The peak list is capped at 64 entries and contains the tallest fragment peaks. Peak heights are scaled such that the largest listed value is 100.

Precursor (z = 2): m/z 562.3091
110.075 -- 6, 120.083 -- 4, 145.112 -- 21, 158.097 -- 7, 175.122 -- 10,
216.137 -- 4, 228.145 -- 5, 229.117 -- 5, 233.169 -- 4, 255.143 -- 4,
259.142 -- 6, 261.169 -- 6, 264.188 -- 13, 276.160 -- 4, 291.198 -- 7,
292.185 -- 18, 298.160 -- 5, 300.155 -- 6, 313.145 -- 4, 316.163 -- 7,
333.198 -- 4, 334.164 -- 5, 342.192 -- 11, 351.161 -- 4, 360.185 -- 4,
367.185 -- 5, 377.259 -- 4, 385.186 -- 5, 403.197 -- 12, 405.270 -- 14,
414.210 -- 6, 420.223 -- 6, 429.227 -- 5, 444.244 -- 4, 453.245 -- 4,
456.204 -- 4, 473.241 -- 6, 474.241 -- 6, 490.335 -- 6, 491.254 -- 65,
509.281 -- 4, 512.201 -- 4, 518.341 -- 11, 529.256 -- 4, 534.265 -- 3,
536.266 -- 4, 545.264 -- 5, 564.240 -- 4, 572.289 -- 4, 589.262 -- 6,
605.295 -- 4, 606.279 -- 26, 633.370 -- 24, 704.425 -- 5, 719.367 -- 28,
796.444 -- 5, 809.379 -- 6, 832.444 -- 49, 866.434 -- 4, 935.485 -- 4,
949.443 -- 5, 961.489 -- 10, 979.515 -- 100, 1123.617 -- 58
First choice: (itraq4)-FLLDASGTR (prob. 0.99)
Modified residues: an iTRAQ 4-plex tag on the N-terminus
Molecular formula: C47[13C]3H82N13[15N]O15
Theoretical neutral mass: 1122.6155 Da
Mass error: -10.5 ppm
Explained intensity: 51%
Bond coverage: 6 of 8
Neutral mass: 1122.604 Da
Order not shown by the fragments: S6-G7, T8-R9
Assignments: 120.083 immonium F | 229.117 int LD | 259.142 y2-17 | 264.188 a1 | 276.160 y2 | 300.155 int LDA | 316.163 y3-17 | 360.185 y7^2 | 377.259 a2 | 403.197 y4-17 | 405.270 b2 | 420.223 y4 | 473.241 y5-18 | 491.254 y5 | 518.341 b3 | 589.262 y6-17 | 606.279 y6 | 633.370 b4 | 719.367 y7 | 832.444 y8 | 1123.617 prec

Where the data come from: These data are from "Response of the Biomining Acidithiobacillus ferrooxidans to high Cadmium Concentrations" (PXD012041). The sample under study is from Acidithiobacillus ferrooxidans ATCC 53993. Sample conditions: strain: ATCC 53993; material: cells; itraq mix: control (114), adapted to 100 mM CdSO4 (115), 60 min shock in 75 mM CdSO4 (116). Protease: trypsin. Run on TripleTOF 5600.